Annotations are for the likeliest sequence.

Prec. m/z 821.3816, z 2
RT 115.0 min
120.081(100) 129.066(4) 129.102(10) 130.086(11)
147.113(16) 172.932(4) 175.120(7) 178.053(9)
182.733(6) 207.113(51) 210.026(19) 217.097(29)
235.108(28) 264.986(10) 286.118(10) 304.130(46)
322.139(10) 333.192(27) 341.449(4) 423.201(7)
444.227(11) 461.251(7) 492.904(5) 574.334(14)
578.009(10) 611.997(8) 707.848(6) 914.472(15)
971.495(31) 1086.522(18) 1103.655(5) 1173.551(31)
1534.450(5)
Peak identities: 120.081 (immonium F), 129.102 (y1-H2O), 130.086 (y1-NH3), 147.113 (y1), 207.113 (a2), 217.097 (b2-H2O), 235.108 (b2), 304.130 (b3-H2O), 322.139 (b3), 333.192 (y2), 444.227 (y3-NH3), 461.251 (y3), 574.334 (y4), 914.472 (y7), 971.495 (y8), 1086.522 (y9), 1173.551 (y10)
Sequences that fit: {"FSSFSDGPNELQWK": 0.99}
Modified residues: none
Elemental formula: C75H104N18O24
Theoretical neutral mass: 1640.7471 Da
Precursor error: +1.0 ppm
Intensity explained: 79%
Bond coverage: 10 of 13
From protein: Uncharacterized protein (LtaPh_3665300, A0A640L1S8)
Organism: Leishmania tarentolae
Precursor neutral mass: 1640.749 Da
Order not fixed by the main ion series: F1-S2, P8-E10

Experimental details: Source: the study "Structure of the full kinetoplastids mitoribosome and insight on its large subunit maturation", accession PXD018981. Species in the dataset: Leishmania tarentolae and Trypanosoma cruzi cruzi. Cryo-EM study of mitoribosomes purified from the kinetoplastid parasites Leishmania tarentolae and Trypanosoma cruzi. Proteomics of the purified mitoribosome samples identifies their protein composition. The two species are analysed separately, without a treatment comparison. The protein sample was treated with trypsin for digestion. The instrument was Q Exactive, and the fragmentation method was HCD.